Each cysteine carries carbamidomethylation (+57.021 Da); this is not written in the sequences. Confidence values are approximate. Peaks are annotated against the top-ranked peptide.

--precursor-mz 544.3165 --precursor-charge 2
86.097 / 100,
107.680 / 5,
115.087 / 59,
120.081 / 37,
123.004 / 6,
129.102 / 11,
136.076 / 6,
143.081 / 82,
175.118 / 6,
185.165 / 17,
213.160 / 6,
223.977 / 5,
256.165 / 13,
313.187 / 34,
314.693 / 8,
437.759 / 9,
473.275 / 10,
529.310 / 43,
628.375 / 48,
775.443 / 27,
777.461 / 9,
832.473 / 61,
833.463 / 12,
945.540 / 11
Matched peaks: 175.118 = y1 +R | 529.310 = y4 +EKP | 628.375 = y5 +V | 314.693 = y5^2 | 775.443 = y6 +F | 832.473 = y7 +G | 945.540 = y8 +L | 473.275 = y8^2 | 143.081 = b1 +(carb)-V | 256.165 = b2 +L | 313.187 = b3 +G | 115.087 = a1 | 86.097 = immonium L/I | 120.081 = immonium F
Likeliest peptide: (carb)-VLGFVEKPR
Match confidence: 0.85
Competing matches: another sequence or form (confidence 0.15)
Chemical formula: C50H82N14O13 | Error: -0.1 ppm | Bonds covered: 6 of 8 | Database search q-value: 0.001 | From protein: Putative nucleotidyl transferase (NVIE_004920, A0A060HN88) | Residues: 160-168 | Protein's organism: Nitrososphaera viennensis | Precursor neutral mass: 1086.618 Da | Residues the ladder does not order: E6-P8

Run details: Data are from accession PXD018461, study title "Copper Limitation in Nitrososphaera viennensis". The sample was prepared from Nitrososphaera viennensis EN76. Digest: trypsin. Instrument for these spectra: Q Exactive Plus. Where isotope peaks gave a fragment's charge, it was converted to its singly charged m/z.